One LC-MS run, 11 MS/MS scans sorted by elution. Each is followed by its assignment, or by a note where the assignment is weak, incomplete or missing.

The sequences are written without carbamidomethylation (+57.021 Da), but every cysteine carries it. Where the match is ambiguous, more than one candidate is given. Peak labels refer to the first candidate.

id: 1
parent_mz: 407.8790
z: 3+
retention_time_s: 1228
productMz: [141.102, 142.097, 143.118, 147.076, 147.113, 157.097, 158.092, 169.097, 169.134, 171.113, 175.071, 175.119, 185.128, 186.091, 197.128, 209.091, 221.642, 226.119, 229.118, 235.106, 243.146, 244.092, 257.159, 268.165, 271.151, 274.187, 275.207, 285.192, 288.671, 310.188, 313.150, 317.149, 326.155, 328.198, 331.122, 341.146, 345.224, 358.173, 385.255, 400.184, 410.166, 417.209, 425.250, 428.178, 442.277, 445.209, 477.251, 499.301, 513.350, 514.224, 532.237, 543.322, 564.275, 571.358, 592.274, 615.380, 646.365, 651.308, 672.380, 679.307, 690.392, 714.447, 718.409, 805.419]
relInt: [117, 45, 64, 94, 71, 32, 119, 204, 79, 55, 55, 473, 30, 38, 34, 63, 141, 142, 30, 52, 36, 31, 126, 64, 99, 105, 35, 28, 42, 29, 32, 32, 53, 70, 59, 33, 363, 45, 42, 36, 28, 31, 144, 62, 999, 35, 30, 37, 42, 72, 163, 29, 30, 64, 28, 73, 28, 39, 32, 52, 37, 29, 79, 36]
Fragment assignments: y1 at 175.119, y2 at 274.187, y3 at 345.224, y4 at 442.277, y4++ at 221.642, y5 at 543.322, y6 at 690.392, y7 at 805.419, b2 at 175.071, b4 at 417.209, b5 at 532.237, b6 at 679.307, y1-NH3 at 158.092, y2-NH3 at 257.159, y3-NH3 at 328.198, y4-NH3 at 425.250, y6-H2O at 672.380, b4-NH3 at 400.184, b5-H2O at 514.224, a2 at 147.076, a6 at 651.308, internal PA-CO at 141.102, internal AV-CO at 143.118, internal PA at 169.097, internal AV at 171.113, internal NK at 243.146, internal PAV at 268.165, internal NKD at 358.173
Putative IDs: {"SSNKDFTPAVR": "99%"}
Modifications: none; Calculated mass: 1220.6149 Da; Mass error: +0.2 ppm; Bonds covered: 8 of 10; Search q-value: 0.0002

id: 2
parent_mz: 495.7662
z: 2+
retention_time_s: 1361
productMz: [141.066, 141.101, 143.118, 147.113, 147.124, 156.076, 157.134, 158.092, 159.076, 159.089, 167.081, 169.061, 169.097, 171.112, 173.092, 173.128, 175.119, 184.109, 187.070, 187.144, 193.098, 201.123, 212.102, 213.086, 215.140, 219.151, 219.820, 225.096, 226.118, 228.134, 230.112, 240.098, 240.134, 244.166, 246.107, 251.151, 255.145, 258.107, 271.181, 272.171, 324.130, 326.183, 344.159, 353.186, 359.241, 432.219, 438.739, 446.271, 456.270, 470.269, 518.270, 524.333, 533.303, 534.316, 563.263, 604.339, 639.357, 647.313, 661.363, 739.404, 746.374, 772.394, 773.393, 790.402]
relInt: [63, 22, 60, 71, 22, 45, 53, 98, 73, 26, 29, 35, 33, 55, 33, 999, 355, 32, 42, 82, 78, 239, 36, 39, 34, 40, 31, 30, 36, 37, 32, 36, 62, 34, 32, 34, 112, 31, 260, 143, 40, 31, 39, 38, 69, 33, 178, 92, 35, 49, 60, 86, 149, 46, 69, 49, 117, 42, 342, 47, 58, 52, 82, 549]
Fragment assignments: y1 at 175.119, y3 at 359.241, y4 at 446.271, y5 at 533.303, y6 at 604.339, y7 at 661.363, y8 at 790.402, b2 at 201.123, y1-NH3 at 158.092, y8-H2O at 772.394, a2 at 173.128, internal AS-H2O at 141.066, internal AS at 159.076, internal EG-H2O at 169.061, internal EG at 187.070, internal EGA-H2O at 240.098, internal ASS at 246.107, internal EGA at 258.107
Putative IDs: {"SIEGASSALR": "99%"}
Modifications: none; Calculated mass: 989.5142 Da; Mass error: +3.7 ppm; Bonds covered: 7 of 9; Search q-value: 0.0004

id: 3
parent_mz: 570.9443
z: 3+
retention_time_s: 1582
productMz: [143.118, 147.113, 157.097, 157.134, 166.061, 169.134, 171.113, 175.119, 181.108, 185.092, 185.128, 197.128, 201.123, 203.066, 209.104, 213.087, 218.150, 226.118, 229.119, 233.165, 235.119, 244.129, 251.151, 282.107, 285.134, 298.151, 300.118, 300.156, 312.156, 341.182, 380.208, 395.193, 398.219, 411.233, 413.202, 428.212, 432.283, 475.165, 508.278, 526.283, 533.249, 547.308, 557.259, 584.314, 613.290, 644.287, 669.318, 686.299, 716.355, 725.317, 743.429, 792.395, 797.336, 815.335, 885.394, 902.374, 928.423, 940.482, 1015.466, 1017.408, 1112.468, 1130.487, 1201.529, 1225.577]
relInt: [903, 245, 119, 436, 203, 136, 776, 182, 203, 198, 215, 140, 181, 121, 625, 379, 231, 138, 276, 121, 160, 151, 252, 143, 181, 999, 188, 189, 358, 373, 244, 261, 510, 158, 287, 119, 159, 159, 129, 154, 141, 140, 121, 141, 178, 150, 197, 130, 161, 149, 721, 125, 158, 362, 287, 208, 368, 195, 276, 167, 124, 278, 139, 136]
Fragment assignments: y3 at 298.151, y4 at 411.233, y6 at 669.318, y8 at 885.394, y11 at 1225.577, y11++ at 613.290, b2 at 171.113, a2 at 143.118, internal DSP-H2O at 282.107, internal DSP at 300.118, internal AID at 300.156, internal PDK at 341.182, internal IDSP at 413.202, internal SPDK at 428.212, internal TDEE at 475.165, internal PDKTD at 557.259, internal PDKTDE at 686.299
Putative IDs: {"VAIDSPDKTDEEIHAA": "90%"}
Modifications: none; Calculated mass: 1709.8108 Da; Mass error: +0.2 ppm; Bonds covered: 6 of 15; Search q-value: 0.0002

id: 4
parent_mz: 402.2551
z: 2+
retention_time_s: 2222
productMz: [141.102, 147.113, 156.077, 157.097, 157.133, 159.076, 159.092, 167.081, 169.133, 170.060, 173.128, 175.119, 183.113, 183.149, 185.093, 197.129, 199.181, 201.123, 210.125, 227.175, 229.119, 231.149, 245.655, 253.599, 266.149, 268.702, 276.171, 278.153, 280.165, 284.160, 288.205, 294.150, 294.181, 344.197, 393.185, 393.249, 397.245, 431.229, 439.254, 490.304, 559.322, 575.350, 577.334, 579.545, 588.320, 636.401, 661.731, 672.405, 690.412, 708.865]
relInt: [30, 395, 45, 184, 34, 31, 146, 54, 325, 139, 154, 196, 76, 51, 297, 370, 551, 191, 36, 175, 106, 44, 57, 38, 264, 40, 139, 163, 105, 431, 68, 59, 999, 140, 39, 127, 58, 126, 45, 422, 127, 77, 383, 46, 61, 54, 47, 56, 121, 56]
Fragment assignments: y1 at 147.113, y2 at 294.181, y3 at 393.249, y4 at 490.304, y4++ at 245.655, y5 at 577.334, y6 at 690.412, b2 at 227.175, y2-H2O at 276.171, y5-H2O at 559.322, y5-H2O++ at 280.165, y6-H2O at 672.405, a2 at 199.181, internal SP-CO at 157.097, internal SP-H2O at 167.081, internal PV-CO at 169.133, internal LS-CO at 173.128, internal LS-H2O at 183.113, internal SP at 185.093, internal PV at 197.129, internal LS at 201.123, internal SPV-H2O at 266.149, internal SPV at 284.160, internal PVF at 344.197, internal LSPV at 397.245, internal SPVF at 431.229
Putative IDs: {"ILSPVFK": "99%"}
Modifications: none; Calculated mass: 802.4953 Da; Mass error: +0.5 ppm; Bonds covered: 6 of 6; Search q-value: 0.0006

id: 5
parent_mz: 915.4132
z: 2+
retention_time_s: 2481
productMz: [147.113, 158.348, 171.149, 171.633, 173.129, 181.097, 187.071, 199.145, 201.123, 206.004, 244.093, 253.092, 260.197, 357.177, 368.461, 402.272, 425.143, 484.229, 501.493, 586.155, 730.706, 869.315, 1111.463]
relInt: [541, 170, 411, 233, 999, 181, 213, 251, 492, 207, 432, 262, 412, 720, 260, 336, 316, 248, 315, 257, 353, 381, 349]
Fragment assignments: y1 at 147.113, y2 at 260.197, y4 at 402.272, b2 at 201.123, b10 at 1111.463, a2 at 173.129, internal EG at 187.071, internal DH at 253.092, internal DGDH at 425.143
Putative IDs: {"TVEDGDHDLEGMEAAIK": "90%"}
Modifications: none; Calculated mass: 1828.8149 Da; Mass error: -1.7 ppm; Bonds covered: 5 of 16; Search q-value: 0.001

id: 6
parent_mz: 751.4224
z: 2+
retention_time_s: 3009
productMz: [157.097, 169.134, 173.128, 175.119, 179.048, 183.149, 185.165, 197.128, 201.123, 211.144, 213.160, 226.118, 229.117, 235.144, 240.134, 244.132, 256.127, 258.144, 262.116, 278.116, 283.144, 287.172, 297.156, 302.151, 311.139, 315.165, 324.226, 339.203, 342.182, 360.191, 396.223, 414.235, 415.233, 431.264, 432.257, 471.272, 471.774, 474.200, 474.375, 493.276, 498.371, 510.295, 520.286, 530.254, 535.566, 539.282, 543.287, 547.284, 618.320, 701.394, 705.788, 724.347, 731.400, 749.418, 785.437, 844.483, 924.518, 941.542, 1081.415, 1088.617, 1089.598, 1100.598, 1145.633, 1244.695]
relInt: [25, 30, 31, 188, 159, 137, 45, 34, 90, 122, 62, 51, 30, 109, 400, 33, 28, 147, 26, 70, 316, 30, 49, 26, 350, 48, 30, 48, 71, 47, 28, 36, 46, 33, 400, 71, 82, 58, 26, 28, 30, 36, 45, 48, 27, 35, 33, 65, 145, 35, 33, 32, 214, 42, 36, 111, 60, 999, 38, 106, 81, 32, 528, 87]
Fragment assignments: y1 at 175.119, y3 at 432.257, y4 at 547.284, y5 at 618.320, y6 at 731.400, y7 at 844.483, y8 at 941.542, y8++ at 471.272, y9 at 1088.617, y10 at 1145.633, y11 at 1244.695, b3 at 258.144, b5 at 414.235, y3-NH3 at 415.233, y4-NH3 at 530.254, y8-NH3 at 924.518, b3-H2O at 240.134, b4-H2O at 339.203, b5-H2O at 396.223, internal VG at 157.097, internal SL-CO at 173.128, internal PI-CO at 183.149, internal LV-CO at 185.165, internal SL at 201.123, internal PI at 211.144, internal LV at 213.160, internal GFP at 302.151, internal ADK at 315.165, internal PII at 324.226, internal PIIAD at 510.295, y8++ 13C at 471.774
Putative IDs: {"GSLVGFPIIADKER": "99%"}
Modifications: none; Calculated mass: 1500.8300 Da; Mass error: +0.1 ppm; Bonds covered: 10 of 13; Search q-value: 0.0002

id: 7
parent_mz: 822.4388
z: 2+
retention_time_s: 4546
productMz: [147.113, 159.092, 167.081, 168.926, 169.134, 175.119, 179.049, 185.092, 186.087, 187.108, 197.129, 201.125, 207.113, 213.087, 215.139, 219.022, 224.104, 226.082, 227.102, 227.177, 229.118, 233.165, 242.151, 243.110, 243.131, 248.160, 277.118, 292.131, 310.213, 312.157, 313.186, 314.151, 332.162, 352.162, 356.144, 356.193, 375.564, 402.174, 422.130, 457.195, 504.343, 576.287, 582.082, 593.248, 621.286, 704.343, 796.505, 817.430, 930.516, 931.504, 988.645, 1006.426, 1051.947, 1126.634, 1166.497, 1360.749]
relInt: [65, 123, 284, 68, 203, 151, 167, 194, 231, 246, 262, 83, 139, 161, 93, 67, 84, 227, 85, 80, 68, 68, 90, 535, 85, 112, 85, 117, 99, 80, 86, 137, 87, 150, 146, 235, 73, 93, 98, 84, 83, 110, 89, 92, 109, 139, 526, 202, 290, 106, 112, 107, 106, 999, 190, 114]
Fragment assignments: y1 at 175.119, y5 at 576.287, y6 at 704.343, y7 at 817.430, y8 at 930.516, y10 at 1126.634, b2 at 186.087, b4-H2O at 352.162, internal PVI at 310.213, internal PSF-H2O at 314.151, internal PSF at 332.162, internal WTGG at 402.174, immonium W at 159.092
Putative IDs: {"ANPSFPVILQWTGGR via the M+1 peak": "99%"}
Modifications: none; Calculated mass: 1641.8627 Da; Bonds covered: 7 of 14; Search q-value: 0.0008

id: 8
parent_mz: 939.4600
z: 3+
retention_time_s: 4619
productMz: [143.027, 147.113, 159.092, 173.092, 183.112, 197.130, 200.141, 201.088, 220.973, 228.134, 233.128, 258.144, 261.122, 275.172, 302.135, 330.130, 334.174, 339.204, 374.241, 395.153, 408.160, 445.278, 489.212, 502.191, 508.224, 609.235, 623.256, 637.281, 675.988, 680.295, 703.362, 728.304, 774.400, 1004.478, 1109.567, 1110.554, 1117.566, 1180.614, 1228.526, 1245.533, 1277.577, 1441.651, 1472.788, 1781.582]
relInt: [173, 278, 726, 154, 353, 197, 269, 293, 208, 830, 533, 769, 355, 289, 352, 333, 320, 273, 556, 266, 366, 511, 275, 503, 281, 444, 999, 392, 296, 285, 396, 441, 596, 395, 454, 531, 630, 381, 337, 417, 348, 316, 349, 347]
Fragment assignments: y1 at 147.113, y2 at 275.172, y3 at 374.241, y4 at 445.278, y6 at 703.362, y7 at 774.400, y10 at 1117.566, y13 at 1472.788, b2 at 228.134, y2-NH3 at 258.144, b12-NH3++ at 728.304, a2 at 200.141, internal TEA at 302.135, internal EAE at 330.130, internal PYM(ox) at 408.160, internal PYM(ox)SN at 609.235, internal PCHIE at 637.281
Putative IDs: {"INPYM(ox)SNPCHIELILTEAEEAVQK via the M+1 peak": "90%"}
Modifications: oxidation on M5; Calculated mass: 2814.3568 Da; Bonds covered: 9 of 23; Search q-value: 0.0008

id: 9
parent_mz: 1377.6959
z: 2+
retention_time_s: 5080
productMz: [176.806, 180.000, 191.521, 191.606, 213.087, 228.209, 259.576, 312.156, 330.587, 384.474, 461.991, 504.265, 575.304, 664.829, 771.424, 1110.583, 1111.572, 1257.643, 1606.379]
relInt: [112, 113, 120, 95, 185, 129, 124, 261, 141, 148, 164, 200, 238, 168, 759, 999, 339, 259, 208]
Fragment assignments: y4 at 504.265, y5 at 575.304, y7 at 771.424, y10 at 1110.583, y11 at 1257.643, internal PD at 213.087, internal PDV at 312.156
Putative IDs: {"LSITNPDVWNDIQFPNQPVADELK via the M+1 peak": "60%"}

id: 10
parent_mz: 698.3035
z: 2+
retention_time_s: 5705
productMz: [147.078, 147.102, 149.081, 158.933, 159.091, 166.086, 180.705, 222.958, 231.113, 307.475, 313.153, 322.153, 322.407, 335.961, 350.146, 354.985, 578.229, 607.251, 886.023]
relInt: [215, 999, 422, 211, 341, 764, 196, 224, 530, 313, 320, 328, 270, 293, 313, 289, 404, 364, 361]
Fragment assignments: y1 at 166.086, y2 at 313.153, b2 at 350.146, b4 at 578.229, a2 at 322.153, immonium W at 159.091
Putative IDs: {"YWNNEFTQFF": "80%"}

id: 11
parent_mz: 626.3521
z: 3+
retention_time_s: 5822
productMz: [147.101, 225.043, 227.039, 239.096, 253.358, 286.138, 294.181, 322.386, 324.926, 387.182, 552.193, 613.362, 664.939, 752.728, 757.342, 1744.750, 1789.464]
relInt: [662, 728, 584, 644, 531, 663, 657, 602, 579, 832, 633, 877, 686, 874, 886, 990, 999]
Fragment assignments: y2 at 294.181, y7 at 757.342, b6 at 613.362
Putative IDs: {"ITGEVLPLILAGGDSFFK": "60%"}

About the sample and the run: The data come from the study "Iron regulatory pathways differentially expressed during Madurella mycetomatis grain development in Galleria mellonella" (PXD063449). Species: Madurella mycetomatis. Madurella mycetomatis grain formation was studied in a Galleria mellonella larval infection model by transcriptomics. Mycelia grown 7 days in iron-deplete medium, ground in liquid nitrogen, SDS lysis, FASP tryptic digest; 250 ng peptides on Dionex RSLCnano with Q Exactive, 2 h 13 min gradient, Top15 DDA; Proteome Discoverer search. Recorded for this sample: strain: MM55; material: mycelia; treatment: iron limitation; time: 7 days; medium: iron-deplete yeast nitrogen base with glucose and glutamine, pH 6.5; extract: SDS lysate, FASP tryptic digest. The sample was digested using trypsin. Peptides were fragmented with HCD and the spectra were recorded on Q Exactive.